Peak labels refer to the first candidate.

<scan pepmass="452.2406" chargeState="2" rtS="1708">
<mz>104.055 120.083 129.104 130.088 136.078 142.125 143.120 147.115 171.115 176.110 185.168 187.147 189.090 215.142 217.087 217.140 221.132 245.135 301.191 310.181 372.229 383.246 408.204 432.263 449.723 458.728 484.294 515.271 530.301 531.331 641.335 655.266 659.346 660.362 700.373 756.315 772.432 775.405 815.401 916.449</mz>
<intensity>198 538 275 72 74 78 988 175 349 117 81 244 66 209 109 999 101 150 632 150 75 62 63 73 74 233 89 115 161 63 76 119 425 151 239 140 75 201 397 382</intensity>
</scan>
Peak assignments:
m/z 147.115: y1
m/z 301.191: y3
m/z 372.229: y4
m/z 530.301: y6
m/z 659.346: y7
m/z 772.432: y8
m/z 245.135: b2
m/z 129.104: y1-H2O
m/z 130.088: y1-NH3
m/z 221.132: y5-H2O++
m/z 641.335: y7-H2O
m/z 217.140: a2
m/z 104.055: M immonium
Leading candidate: MIEASAPGK (prob. 99%)
PTMs: none | Theoretical neutral mass: 902.4532 Da | Precursor error: +14.9 ppm | Matched intensity: 39% | Measured neutral mass: 902.467 Da | Stretches of unproven order: A4-S5, P7-G8

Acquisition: Sample conditions: material: bacterial cells; medium: meat simulation medium; time: exponential growth phase. Proteins were subjected to digestion with trypsin. Recorded with HCD fragmentation (instrument: Q Exactive HF-X).